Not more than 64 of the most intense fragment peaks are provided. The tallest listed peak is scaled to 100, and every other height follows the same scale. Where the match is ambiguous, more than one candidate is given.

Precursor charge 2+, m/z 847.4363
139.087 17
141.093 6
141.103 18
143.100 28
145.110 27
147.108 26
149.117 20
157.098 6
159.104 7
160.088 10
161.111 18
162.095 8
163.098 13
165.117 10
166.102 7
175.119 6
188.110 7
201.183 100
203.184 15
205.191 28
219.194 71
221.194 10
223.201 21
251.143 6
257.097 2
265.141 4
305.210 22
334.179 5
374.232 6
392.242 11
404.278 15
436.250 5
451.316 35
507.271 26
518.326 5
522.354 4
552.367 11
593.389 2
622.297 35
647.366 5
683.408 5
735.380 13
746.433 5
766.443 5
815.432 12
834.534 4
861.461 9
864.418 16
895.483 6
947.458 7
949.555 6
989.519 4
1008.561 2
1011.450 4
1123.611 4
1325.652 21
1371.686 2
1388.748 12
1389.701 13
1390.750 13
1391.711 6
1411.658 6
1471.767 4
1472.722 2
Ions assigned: 451.316 is y1; 552.367 is y2; 683.408 is y3; 392.242 is b1; 507.271 is b2; 622.297 is b3; 735.380 is b4; 864.418 is b5; 1011.450 is b6; 766.443 is y4-CH4SO; 895.483 is y5-CH4SO; 1008.561 is y6-CH4SO; 947.458 is b6-CH4SO; 815.432 is prec-CH4SO(2+); 305.210 is tag ion
First choice: [+304.2054]-SDDIEM[+15.9949]MTK[+304.2054] (confident, 98%)
Elemental formula: C56[13C]14H120N16[15N]2O25S2; Monoisotopic mass: 1692.8524 Da; Precursor mass error: +3.3 ppm; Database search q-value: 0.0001; Order not fixed by the main ion series: none

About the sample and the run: Sampled organism(s): Acanthochromis polyacanthus. Sample conditions: material: whole brain; time: juvenile, 5 weeks old; extract: protein, tryptic peptides, SCX fractionated; mixed channels: control and elevated CO2 (short-term, long-term, inter-generational) for sensitive and tolerant parental phenotypes. The enzyme used for digestion was trypsin. The instrument was Q Exactive HF.